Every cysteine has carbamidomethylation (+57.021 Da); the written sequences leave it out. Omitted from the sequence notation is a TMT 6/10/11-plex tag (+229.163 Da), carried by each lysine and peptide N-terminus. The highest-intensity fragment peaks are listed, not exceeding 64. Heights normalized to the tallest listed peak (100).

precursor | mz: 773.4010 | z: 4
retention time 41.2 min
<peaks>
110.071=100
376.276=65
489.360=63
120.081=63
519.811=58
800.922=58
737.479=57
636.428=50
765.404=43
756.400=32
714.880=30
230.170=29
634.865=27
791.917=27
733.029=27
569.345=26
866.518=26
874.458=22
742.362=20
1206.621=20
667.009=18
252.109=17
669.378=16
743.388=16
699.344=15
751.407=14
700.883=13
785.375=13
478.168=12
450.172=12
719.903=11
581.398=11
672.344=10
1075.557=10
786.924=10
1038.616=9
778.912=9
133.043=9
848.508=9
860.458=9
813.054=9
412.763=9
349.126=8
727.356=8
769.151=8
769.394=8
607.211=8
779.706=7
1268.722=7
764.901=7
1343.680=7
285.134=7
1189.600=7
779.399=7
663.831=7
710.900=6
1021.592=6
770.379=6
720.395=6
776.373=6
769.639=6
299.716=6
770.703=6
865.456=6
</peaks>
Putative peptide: LVRPEVDVMCTAFHDNE(-18.01)ETFLK [uncertain] or LVRPEVDVMCTAFHD(-18.01)NEETFLK [uncertain]
Localization is not certain.
Organism: Homo sapiens
Identified fragments for the first candidate:
110.071 → imm H
376.276 → y1
489.360 → y2
120.081 → imm F
519.811 → b7++
800.922 → b12++
737.479 → y4
636.428 → y3
765.404 → b11++
756.400 → b11-H2O++
714.880 → b10++
230.170 → whole tag
634.865 → b9++
791.917 → b12-H2O++
569.345 → b8++
866.518 → y5
874.458 → b13++
742.362 → b17+++
1206.621 → y8
785.375 → b18+++
478.168 → int HDNE(-18.01)
581.398 → b3-NH3
672.344 → y9++
1038.616 → b7
133.043 → imm C(cam)
848.508 → y5-H2O
412.763 → b5++
769.151 → parent-NH3++++
1268.722 → b9
1343.680 → y9
285.134 → int FH
1189.600 → y8-NH3
663.831 → y9-NH3++
1021.592 → b7-NH3
299.716 → b3++
865.456 → b13-H2O++

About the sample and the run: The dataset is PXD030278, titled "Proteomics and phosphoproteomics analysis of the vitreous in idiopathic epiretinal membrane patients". Origin (species): Homo sapiens. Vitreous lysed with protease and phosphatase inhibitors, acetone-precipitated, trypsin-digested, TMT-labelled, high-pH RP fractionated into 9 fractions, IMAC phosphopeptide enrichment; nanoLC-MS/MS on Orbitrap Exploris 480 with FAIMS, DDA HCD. Sample details: material: vitreous humor. Protease for the digest: trypsin. Mass spectrometer Orbitrap Exploris 480, fragmentation HCD.